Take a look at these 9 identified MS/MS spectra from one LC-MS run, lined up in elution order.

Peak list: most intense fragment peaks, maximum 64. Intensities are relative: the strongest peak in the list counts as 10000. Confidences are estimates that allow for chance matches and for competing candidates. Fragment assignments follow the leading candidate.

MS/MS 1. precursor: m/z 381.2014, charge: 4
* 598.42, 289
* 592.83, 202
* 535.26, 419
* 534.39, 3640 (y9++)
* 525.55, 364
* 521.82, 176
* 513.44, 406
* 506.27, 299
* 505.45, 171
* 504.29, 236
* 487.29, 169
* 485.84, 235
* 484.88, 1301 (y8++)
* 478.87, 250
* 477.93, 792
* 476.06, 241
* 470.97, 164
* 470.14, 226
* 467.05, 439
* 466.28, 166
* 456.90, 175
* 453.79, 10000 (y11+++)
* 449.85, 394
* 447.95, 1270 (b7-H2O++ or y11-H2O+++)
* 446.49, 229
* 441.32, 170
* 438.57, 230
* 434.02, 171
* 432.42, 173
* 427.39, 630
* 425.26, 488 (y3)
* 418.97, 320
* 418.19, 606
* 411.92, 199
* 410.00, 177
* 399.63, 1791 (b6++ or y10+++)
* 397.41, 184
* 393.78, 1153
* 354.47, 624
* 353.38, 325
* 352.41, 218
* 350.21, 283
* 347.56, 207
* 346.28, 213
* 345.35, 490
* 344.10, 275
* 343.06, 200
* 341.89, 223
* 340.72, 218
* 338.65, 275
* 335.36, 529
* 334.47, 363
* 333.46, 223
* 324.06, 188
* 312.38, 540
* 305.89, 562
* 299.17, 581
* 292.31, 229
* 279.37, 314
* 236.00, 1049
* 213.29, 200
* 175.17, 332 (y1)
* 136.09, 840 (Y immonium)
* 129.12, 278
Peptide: YYKVDENGKIHR
How sure: firm
Other candidates: none
Cleavages seen: 5 of 11; From protein: Ubiquitin-ribosomal protein eS31 fusion protein (RpS27A, P15357); Protein positions: 105-116

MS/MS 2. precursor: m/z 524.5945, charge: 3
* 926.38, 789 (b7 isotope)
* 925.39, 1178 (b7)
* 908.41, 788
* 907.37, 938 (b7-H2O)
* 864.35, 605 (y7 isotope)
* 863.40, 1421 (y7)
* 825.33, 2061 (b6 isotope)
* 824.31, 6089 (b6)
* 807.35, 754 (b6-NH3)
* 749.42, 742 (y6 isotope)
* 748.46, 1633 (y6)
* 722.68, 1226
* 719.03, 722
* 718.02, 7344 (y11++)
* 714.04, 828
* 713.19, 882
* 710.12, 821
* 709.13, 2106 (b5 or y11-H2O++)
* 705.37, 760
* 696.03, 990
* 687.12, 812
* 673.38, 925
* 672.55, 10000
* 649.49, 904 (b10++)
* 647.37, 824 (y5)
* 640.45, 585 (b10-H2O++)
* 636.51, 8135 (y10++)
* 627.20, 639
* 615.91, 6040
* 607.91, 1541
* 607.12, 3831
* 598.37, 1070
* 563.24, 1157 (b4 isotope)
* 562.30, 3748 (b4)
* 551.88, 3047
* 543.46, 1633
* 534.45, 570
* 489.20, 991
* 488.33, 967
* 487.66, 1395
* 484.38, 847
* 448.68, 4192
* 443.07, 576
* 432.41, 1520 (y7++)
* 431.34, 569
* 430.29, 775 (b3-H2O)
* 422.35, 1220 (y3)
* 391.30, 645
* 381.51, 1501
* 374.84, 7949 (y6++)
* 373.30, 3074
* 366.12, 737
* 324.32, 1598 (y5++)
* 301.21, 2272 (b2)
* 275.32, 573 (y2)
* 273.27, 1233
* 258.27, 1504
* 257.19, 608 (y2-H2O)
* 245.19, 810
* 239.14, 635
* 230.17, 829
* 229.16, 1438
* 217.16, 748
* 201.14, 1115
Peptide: HYFNFDTKPFQK
How sure: firm
Other candidates: none
Cleavages seen: 8 of 11

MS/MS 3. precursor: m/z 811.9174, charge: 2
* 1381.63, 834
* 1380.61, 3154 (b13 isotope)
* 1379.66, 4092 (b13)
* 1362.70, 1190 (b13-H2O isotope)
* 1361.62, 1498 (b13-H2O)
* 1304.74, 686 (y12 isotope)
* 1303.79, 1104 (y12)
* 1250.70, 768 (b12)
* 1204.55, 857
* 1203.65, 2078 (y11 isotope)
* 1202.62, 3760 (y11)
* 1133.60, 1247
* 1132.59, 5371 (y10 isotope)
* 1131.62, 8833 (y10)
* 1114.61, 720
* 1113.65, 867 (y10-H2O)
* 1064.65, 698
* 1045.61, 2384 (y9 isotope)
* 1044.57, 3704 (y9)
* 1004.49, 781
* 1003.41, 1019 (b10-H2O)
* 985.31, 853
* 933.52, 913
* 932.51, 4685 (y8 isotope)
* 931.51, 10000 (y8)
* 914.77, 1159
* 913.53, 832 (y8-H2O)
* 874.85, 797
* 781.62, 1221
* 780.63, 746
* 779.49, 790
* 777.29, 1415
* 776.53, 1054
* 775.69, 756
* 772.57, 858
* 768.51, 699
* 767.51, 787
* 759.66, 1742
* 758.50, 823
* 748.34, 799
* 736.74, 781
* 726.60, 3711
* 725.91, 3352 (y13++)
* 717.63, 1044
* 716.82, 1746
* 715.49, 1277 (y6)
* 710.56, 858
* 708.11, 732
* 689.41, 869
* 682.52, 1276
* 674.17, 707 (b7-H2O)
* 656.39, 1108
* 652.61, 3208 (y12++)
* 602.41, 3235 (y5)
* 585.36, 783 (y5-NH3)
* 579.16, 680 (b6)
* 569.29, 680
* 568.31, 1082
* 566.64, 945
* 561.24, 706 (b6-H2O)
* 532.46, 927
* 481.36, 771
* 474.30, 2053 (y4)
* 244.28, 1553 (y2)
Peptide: GDFTASIDTLKTEPK
How sure: firm
Other candidates: none
Cleavages seen: 11 of 14; From protein: Apolipophorins (apolpp, Q9V496); Protein positions: 1439-1453

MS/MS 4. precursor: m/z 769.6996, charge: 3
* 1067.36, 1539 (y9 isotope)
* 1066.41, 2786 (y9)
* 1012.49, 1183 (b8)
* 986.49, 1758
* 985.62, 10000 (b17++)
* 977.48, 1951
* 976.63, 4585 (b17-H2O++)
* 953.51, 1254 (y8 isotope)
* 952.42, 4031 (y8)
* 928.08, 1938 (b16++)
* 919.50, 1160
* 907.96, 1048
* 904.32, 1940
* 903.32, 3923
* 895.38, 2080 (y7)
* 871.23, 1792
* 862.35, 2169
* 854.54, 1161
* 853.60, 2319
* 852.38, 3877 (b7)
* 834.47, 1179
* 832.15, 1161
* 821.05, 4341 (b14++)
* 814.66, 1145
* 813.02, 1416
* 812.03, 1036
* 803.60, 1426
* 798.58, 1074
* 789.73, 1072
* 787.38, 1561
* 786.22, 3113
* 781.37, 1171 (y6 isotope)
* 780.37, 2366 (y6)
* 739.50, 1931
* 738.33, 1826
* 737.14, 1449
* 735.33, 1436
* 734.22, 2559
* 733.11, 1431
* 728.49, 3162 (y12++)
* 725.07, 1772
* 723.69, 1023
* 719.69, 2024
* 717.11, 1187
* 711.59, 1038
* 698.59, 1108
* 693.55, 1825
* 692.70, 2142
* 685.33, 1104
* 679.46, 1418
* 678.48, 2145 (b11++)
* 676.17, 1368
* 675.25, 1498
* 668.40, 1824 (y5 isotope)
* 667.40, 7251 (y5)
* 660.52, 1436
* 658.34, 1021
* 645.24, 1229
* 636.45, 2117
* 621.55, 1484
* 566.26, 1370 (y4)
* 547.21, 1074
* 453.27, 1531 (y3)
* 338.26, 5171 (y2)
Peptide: KHTLSWVC[Carbamidomethyl]NDNGDITLDYR
How sure: firm
Other candidates: none
Cleavages seen: 10 of 18; From protein: Succinate dehydrogenase [ubiquinone] flavoprotein subunit, mitochondrial (SdhA, Q94523); Protein positions: 622-640

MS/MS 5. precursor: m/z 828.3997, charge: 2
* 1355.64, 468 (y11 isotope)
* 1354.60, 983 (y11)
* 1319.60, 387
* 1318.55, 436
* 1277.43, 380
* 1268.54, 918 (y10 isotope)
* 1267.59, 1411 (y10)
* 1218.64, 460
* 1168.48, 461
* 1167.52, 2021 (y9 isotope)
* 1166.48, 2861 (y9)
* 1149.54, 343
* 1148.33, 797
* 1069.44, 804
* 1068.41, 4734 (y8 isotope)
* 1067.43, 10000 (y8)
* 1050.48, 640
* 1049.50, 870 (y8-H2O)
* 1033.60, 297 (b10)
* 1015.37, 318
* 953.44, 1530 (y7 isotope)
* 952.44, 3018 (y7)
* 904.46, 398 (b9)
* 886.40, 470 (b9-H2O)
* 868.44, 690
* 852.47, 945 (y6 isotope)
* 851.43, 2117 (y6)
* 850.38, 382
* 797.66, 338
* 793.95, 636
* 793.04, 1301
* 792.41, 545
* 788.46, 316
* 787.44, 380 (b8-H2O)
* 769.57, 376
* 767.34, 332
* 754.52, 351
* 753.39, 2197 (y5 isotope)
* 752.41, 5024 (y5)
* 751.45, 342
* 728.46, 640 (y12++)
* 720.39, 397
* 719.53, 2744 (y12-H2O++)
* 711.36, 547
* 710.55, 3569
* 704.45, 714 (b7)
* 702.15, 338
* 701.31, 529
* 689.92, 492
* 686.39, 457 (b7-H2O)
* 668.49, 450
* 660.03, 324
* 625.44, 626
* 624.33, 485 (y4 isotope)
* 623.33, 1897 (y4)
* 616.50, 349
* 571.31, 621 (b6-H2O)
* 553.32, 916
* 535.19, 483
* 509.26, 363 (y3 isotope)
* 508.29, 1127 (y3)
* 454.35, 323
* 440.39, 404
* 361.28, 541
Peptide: LSTSTVDTVEDFWR
How sure: firm
Other candidates: none
Cleavages seen: 10 of 13; From protein: D-amino acid oxidase 2, isoform A (Daao2, Q9VM80); Protein positions: 100-113

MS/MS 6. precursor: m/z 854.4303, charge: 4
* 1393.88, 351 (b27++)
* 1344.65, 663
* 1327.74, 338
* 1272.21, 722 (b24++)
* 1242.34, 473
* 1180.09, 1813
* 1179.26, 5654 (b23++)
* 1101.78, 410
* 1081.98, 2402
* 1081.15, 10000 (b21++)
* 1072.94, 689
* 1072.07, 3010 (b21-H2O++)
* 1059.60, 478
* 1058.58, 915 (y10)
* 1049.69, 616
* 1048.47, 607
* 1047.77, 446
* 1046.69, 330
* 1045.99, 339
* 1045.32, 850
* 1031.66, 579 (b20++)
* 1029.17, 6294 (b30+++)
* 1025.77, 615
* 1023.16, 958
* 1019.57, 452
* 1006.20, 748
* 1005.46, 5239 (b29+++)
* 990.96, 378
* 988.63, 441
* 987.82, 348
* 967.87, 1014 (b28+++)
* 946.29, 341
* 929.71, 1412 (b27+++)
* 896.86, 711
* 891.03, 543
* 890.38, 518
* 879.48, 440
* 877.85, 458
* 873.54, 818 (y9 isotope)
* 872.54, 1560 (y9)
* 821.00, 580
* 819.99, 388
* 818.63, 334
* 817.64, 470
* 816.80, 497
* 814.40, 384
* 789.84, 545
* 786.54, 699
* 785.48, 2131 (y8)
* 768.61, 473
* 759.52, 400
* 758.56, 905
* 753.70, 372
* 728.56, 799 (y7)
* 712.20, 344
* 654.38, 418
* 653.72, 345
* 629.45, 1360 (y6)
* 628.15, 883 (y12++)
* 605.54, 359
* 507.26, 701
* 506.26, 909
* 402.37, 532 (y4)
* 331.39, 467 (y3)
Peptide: LGVAPTSC[Carbamidomethyl]HGWIIGEHGDSSVPVWSGVNIAGVR
How sure: firm
Other candidates: none
Cleavages seen: 10 of 32

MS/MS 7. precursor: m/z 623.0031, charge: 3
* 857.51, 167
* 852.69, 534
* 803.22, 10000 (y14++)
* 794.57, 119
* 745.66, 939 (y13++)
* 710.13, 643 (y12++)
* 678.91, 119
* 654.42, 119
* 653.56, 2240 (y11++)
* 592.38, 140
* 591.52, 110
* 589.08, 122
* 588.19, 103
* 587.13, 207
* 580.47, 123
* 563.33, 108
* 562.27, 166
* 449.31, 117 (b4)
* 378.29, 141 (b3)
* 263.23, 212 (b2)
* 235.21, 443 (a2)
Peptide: YVDALPFGFPFNRPVK
How sure: good
Other candidates: none
Cleavages seen: 4 of 15; From protein: Larval serum protein 2 (Lsp2, Q24388); Protein positions: 659-674

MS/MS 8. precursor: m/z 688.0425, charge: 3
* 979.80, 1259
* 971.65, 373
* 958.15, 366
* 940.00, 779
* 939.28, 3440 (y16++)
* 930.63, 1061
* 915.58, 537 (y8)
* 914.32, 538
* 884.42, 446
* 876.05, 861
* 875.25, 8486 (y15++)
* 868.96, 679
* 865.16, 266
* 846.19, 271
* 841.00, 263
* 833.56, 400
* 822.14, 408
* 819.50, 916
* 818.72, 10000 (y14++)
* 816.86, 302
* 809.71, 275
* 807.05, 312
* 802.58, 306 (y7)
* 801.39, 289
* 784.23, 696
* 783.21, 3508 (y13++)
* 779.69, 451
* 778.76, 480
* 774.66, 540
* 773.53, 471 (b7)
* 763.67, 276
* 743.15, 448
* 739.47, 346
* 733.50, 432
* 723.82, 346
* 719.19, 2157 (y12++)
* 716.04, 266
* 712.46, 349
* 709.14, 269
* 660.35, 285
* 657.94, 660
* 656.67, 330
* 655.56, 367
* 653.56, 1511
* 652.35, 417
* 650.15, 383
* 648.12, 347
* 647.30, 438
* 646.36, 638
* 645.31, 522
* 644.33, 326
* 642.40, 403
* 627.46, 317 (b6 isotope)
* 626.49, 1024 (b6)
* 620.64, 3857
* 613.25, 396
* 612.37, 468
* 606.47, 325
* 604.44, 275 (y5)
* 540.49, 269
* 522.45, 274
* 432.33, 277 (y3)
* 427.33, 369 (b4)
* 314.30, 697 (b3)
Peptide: NAQLAQFNFILVVGDKER
How sure: firm
Other candidates: none
Cleavages seen: 10 of 17; From protein: threonine--tRNA ligase (ThrRS, Q8MRL7); Protein positions: 689-706

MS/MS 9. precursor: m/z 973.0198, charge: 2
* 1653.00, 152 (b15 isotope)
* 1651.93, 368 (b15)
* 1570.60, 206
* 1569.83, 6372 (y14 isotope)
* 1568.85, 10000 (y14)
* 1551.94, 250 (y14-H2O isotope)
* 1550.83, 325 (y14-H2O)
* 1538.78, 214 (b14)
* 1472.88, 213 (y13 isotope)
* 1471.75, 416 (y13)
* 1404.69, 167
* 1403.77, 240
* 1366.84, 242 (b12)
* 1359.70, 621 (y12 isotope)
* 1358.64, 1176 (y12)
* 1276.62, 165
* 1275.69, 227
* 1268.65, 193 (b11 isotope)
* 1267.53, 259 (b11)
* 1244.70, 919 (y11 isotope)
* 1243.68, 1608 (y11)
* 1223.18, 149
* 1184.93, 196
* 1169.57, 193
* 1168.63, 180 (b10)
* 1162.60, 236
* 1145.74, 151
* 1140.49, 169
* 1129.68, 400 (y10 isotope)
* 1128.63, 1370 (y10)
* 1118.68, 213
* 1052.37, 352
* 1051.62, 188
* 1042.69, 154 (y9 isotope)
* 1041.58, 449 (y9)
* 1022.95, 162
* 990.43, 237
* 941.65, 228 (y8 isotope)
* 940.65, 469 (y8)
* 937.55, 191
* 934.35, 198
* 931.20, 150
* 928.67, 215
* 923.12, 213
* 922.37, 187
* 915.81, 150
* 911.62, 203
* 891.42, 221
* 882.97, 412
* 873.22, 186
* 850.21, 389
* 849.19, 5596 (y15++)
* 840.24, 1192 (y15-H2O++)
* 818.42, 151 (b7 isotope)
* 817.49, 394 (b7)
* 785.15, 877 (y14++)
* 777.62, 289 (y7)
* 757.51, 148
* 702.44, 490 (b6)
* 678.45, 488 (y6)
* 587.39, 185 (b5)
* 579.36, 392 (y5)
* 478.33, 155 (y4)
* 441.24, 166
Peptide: TFKPLDDSTYVVTALFK
How sure: firm
Other candidates: none
Cleavages seen: 14 of 16; From protein: Apolipophorins (apolpp, Q9V496); Protein positions: 1836-1852

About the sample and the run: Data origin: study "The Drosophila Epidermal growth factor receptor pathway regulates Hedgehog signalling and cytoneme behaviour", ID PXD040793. The sample analysed here came from Drosophila melanogaster. Sample details: material: whole larvae; genotype: act-Gal4, Gal80ts > UAS-Ihog-RFP; treatment: RFP-Trap pull-down of Ihog-RFP; time: 18 h transgene expression; extract: RFP-Trap immunoprecipitate. The digestion used trypsin. Instrument: LTQ Orbitrap Velos (fragmentation by CID). Fragment m/z values are accurate only to about 0.5.